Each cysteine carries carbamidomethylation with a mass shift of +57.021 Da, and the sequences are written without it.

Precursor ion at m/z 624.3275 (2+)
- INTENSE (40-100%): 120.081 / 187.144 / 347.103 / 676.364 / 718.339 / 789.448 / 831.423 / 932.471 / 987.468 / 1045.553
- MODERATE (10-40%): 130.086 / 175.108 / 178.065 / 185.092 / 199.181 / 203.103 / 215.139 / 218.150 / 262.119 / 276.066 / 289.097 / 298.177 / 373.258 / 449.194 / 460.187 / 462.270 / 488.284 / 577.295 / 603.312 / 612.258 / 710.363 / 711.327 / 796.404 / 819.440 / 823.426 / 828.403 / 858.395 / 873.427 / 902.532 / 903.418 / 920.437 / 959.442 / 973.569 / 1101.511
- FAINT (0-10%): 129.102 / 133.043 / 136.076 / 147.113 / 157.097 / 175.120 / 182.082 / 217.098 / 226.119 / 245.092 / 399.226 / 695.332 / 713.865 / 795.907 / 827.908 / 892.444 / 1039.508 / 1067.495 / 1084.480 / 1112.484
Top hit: TTLTLDDDVVR
Posterior probability: 0.99
Alternatives: n/a
Chemical formula: C52H90N14O21
Precursor error: -0.0 ppm
Matched intensity: 30%
Bonds covered: 8 of 10
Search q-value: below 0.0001
Protein's organism: Mycobacterium tuberculosis
Precursor neutral mass: 1246.640 Da
Identified fragments: 175.120 is y1 +R; 373.258 is y3 +VV; 488.284 is y4 +D; 603.312 is y5 +D; 718.339 is y6 +D; 831.423 is y7 +L; 932.471 is y8 +T; 1045.553 is y9 +L; 203.103 is b2 +TT; 185.092 is b2-H2O; 298.177 is b3-H2O; 399.226 is b4-H2O; 175.108 is a2
Probable second peptide in the scan: CDALLVDTVSR, charge 2, m/z 624.82; its peaks: 276.066 is b2; 347.103 is b3; 460.187 is b4; 462.270 is y4; 577.295 is y5; 676.364 is y6; 789.448 is y7; 902.532 is y8; 973.569 is y9

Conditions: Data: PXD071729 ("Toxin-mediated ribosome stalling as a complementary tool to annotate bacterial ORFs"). Organism(s): Mycobacterium tuberculosis H37Rv. Digestion: trypsin. Instrument = Orbitrap Eclipse.